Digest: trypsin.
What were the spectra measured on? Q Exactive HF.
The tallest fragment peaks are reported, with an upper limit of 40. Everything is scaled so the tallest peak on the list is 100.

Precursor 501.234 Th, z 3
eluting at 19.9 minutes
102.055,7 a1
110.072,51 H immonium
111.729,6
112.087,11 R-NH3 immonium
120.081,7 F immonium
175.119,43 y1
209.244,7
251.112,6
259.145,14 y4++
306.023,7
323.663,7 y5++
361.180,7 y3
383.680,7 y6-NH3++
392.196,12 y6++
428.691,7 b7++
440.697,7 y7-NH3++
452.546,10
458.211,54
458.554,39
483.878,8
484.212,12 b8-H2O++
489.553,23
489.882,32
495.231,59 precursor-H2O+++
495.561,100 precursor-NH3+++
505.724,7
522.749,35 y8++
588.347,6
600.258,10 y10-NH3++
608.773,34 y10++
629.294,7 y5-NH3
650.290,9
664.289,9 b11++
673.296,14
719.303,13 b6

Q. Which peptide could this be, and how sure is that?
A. ERGDFNHERGER
Estimated probability: 99%
Other possibilities: none